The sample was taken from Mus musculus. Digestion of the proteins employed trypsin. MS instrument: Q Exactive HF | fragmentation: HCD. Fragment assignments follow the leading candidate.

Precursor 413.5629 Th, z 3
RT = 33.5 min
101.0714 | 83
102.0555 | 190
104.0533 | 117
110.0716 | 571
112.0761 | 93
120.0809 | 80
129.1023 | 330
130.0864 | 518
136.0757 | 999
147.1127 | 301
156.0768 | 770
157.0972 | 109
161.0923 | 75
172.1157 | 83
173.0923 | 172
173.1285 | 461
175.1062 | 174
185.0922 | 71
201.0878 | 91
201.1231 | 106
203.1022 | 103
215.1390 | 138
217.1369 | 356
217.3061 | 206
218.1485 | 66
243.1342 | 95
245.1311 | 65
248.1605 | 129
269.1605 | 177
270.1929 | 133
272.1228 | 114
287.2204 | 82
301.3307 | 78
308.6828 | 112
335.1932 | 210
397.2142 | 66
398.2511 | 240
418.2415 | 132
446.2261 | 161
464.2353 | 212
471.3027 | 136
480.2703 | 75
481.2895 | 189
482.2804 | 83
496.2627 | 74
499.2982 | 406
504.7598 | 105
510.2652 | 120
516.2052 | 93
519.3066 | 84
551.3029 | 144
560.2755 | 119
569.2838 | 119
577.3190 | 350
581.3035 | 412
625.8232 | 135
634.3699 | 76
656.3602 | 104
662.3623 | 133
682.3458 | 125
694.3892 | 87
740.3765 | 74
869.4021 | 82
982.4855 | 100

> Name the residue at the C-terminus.
That is lysine (K).

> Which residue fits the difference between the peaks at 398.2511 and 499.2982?
Measured gap 101.0471 versus residue mass 101.0477: a match to threonine (T).

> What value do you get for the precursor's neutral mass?
With 1.00728 as the proton mass, (m/z − 1.00728) × 3 = 1237.667 Da.

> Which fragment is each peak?
147.11 = y_1 +K; 248.16 = y_2 +T; 335.19 = y_3 +S; 464.24 = y_4 +E; 577.32 = y_5 +L; 740.38 = y_6 +Y; 270.19 = b_2 +RI; 398.25 = b_3 +Q; 499.30 = b_4 +T; 662.36 = b_5 +Y; 496.26 = b_8^2+ +LES; 129.10 = y_1-H2O; 130.09 = y_1-NH3; 446.23 = y_4-H2O; 481.29 = b_4-H2O; 471.30 = a_4; 634.37 = a_5; 101.07 = immonium Q; 102.06 = immonium E; 136.08 = immonium Y

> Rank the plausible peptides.
RIQTYLESTK
Confidence: confident, 99%

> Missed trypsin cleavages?
The sequence shows 1: after R1.